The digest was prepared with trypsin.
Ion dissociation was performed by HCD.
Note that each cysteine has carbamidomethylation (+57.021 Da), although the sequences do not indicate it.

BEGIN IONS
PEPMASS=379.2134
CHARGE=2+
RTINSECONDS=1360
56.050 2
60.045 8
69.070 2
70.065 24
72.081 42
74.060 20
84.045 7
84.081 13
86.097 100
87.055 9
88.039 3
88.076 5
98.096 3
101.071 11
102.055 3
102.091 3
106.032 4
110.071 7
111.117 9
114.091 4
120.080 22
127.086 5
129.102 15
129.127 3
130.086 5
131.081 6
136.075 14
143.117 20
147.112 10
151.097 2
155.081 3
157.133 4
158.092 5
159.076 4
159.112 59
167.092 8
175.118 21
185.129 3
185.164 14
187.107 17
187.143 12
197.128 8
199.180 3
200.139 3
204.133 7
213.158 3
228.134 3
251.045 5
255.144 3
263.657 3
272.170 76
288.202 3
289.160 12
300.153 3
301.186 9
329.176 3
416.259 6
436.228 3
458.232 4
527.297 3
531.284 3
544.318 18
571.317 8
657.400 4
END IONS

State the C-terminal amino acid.
Arginine (R).

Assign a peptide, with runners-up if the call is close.
SVIADPR (0.90)

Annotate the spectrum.
175.118 is y1, 272.170 is y2, 458.232 is y4, 571.317 is y5, 187.107 is b2, 158.092 is y1-NH3, 255.144 is y2-NH3, 60.045 is a1, 159.112 is a2, 157.133 is IA-CO internal, 185.129 is IA internal, 185.164 is VI-CO internal, 213.158 is VI internal, 300.153 is IAD internal, 70.065 is imm(P), 72.081 is imm(V), 86.097 is imm(L/I), 88.039 is imm(D)

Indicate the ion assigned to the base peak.
What appears at m/z 86.097 is imm(L/I), namely the immonium ion of leucine or isoleucine.

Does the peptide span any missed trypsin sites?
None.

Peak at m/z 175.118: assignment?
m/z 175.118 = y1; the last residue (R), charge 1+.

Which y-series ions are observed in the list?
y1, y2, y4 and y5.